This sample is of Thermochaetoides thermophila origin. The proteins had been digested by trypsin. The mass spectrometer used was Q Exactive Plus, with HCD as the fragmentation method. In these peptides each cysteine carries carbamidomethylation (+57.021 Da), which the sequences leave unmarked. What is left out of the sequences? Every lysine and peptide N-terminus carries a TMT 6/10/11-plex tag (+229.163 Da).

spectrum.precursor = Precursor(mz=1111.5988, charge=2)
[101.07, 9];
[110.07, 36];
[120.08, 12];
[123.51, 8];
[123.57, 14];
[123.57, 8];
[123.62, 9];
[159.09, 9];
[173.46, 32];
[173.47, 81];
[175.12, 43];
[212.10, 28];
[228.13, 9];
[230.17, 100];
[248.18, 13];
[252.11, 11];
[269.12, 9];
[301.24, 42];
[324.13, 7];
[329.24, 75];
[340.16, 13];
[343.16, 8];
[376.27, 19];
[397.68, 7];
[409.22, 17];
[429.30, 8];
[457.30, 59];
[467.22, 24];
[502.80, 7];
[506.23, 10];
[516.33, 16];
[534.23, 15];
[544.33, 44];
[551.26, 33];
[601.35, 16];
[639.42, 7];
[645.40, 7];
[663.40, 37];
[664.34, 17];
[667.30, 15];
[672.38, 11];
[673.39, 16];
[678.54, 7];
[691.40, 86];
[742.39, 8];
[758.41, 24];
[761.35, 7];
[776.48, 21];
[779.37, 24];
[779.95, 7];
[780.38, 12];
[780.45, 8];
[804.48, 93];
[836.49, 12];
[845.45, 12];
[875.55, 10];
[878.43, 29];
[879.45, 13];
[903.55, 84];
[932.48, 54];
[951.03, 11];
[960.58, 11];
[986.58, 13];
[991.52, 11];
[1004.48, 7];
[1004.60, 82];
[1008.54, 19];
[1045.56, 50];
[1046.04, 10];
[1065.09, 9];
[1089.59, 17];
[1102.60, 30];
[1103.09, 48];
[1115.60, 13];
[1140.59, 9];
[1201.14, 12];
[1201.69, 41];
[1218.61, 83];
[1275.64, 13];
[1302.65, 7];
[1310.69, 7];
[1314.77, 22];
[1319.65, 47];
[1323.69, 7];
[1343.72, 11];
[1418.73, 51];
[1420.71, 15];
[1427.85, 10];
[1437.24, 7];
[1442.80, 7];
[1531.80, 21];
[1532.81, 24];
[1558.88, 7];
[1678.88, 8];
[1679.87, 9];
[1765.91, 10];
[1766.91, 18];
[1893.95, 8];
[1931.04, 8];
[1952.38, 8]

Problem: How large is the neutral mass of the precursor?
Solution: The value is 2221.183 Da, the product of (m/z − 1.00728) and 2.

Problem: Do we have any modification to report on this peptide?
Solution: No reportable modification.

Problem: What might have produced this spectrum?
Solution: VQSFIVTPNQVLAEYER
Confidence: very strong, 99%

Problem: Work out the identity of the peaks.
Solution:
  175.12 y1
  467.22 y3
  667.30 y5
  780.38 y6
  879.45 y7
  1218.61 y10
  1319.65 y11
  1418.73 y12
  1531.80 y13
  1678.88 y14
  1765.91 y15
  1893.95 y16
  329.24 b1
  457.30 b2
  544.33 b3
  691.40 b4
  804.48 b5
  903.55 b6
  1004.60 b7
  1442.80 b11
  673.39 b4-H2O
  986.58 b7-H2O
  301.24 a1
  429.30 a2
  516.33 a3
  663.40 a4
  776.48 a5
  875.55 a6
  1102.60 prec-H2O 2+
  1103.09 prec-NH3 2+
  212.10 internal-PN
  228.13 internal-QV
  340.16 internal-PNQ
  101.07 imm. Q
  120.08 imm. F
  230.17 intact tag
  1532.81 y13 isotope
  1679.87 y14 isotope
  1766.91 y15 isotope

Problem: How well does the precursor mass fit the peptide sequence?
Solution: Against the calculated m/z of 1111.6046, the error is -5.2 ppm.